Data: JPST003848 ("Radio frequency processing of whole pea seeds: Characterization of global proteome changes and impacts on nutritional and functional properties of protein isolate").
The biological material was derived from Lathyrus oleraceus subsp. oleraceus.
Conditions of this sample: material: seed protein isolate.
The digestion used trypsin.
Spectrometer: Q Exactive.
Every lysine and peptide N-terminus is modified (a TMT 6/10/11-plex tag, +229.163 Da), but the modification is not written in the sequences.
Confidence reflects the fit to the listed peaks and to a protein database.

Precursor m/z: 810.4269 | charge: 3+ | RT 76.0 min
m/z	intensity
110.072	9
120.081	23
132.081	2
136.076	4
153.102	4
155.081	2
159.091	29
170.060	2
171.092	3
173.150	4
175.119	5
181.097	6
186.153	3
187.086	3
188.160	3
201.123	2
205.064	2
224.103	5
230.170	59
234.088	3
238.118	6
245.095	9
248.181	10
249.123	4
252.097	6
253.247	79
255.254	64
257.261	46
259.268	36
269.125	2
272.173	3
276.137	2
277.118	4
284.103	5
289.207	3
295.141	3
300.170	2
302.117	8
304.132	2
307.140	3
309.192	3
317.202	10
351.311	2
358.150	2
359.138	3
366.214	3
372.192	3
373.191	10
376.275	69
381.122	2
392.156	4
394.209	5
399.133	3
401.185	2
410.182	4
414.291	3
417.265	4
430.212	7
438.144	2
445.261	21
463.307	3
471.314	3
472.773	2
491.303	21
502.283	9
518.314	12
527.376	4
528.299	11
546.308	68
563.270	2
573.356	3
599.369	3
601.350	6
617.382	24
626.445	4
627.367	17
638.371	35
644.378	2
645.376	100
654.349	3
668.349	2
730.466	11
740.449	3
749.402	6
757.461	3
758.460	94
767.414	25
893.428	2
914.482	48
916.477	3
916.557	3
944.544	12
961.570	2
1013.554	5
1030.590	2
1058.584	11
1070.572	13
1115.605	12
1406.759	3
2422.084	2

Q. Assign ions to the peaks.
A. y1 +K 376.275, y2 +D 491.303, y3 +F 638.371, y4 +E 767.414, y5 +F 914.482, y6 +V 1013.554, y7 +G 1070.572, b1 +S 317.202, b2 +Q 445.261, b3 +T 546.308, b4 +V 645.376, b5 +I 758.460, b6 +W 944.544, b7 +N 1058.584, b8 +G 1115.605, y4-H2O 749.402, b3-H2O 528.299, b4-H2O 627.367, b5-H2O 740.449, a1 289.207, a2 417.265, a3 518.314, a4 617.382, a5 730.466, a7 1030.590, GP internal 155.081, TV internal 201.123, M(ox)G internal 205.064, PM(ox) internal 245.095, FE-CO internal 249.123, NGP internal 269.125, IW-CO internal 272.173, FE internal 277.118, IW internal 300.170, GPM(ox) internal 302.117, M(ox)GV internal 304.132, WNG internal 358.150, GPM(ox)G internal 359.138, PM(ox)GV internal 401.185, imm(F) 120.081, imm(W) 159.091, tag ion 230.170

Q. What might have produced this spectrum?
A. SQTVIWNGPM(ox)GVFEFDK
Certainty: 0.99

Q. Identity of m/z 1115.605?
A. The peak at m/z 1115.605 belongs to b8, i.e. the first 8 residues (SQTVIWNG), charge 1+.

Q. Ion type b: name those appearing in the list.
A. b1, b2, b3, b4, b5, b6, b7 and b8.

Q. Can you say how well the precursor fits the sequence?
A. The error is +3.5 ppm, given a calculated m/z of 810.4240.